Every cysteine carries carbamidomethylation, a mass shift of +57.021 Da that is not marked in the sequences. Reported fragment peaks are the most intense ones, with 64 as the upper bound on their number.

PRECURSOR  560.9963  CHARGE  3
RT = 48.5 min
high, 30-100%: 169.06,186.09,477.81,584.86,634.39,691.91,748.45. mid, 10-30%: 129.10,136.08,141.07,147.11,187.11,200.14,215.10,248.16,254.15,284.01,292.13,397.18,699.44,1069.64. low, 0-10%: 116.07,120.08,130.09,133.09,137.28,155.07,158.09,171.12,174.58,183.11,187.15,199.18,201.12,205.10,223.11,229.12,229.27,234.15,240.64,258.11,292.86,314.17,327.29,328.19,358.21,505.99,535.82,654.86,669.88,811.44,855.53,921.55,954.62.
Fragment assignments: 147.11 y(1) +K | 248.16 y(2) +T | 699.44 y(6) | 954.62 y(8) +VR | 477.81 y(8)^2 | 1069.64 y(9) +D | 584.86 y(10)^2 +V | 634.39 y(11)^2 +V | 691.91 y(12)^2 +D | 748.45 y(13)^2 +I | 186.09 b(2) +AN | 129.10 y(1)-18 | 130.09 y(1)-17 | 116.07 y(2)-17^2 | 358.21 y(3)-18 | 169.06 b(2)-17 | 397.18 b(4)-17 | 158.09 a(2) | 187.11 int. DV-28 | 201.12 int. ID-28 | 215.10 int. DV | 229.12 int. ID | 314.17 int. DVV | 328.19 int. IDV
Peptide: ANIDVVDVRPLIQTK (prob. 99%)
Monoisotopic mass: 1679.9570 Da; Source protein: Neural cell adhesion molecule L1-like protein (CHL1, O00533); Organism: Homo sapiens; Precursor neutral mass: 1679.967 Da

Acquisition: The material is from Homo sapiens. The method of fragmentation was HCD.